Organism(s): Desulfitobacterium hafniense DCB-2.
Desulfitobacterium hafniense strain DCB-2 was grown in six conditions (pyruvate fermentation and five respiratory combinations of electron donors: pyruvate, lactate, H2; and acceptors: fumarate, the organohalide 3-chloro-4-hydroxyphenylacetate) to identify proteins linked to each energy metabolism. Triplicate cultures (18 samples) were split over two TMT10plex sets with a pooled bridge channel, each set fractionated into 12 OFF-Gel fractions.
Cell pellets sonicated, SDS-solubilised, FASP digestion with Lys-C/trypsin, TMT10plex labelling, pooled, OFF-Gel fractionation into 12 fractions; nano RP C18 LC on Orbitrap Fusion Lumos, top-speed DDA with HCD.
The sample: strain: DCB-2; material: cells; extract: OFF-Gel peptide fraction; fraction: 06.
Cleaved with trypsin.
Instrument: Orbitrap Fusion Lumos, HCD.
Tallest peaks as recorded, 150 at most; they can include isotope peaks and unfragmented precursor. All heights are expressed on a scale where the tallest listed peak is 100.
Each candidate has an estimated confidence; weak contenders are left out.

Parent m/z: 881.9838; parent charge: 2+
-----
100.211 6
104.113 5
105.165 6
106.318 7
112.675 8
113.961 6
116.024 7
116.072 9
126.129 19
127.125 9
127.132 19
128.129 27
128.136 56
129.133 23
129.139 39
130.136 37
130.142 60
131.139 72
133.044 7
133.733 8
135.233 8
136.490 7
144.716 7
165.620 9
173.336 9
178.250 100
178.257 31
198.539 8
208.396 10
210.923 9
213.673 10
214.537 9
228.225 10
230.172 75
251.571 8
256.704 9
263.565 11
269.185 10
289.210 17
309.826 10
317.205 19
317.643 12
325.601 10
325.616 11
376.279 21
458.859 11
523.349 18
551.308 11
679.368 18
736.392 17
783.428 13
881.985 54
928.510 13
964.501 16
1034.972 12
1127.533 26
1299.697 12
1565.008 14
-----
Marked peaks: y1 +K(tmt) 376.279, y2 +F 523.349, y5 +EM(diox)I 928.510, y9 1299.697, b1 +(tmt)-S 317.205, b3 +FS 551.308, b4 +Q 679.368, b5 +G 736.392, b7 +VE 964.501, b8 +M(diox) 1127.533, a1 289.210, prec(2+) 881.985, tag ion 230.172, reporter ion 126.129, reporter ion 127.125, reporter ion 127.132, reporter ion 128.129, reporter ion 128.136, reporter ion 129.133, reporter ion 129.139, reporter ion 130.136, reporter ion 130.142, reporter ion 131.139
Best hit: (tmt)-SFSQGVEM(diox)IFK(tmt)
Confidence: probable
Other possibilities: none
Modified residues: a TMT 6/10/11-plex tag on the N-terminus, dioxidation on M8 and a TMT 6/10/11-plex tag on K11 | Calculated mass: 1761.9377 Da | Intensity explained: 61% | Bond coverage: 10 of 10 | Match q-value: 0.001 | Organism: Desulfitobacterium hafniense | Neutral mass: 1761.953 Da | Stretches of unproven order: none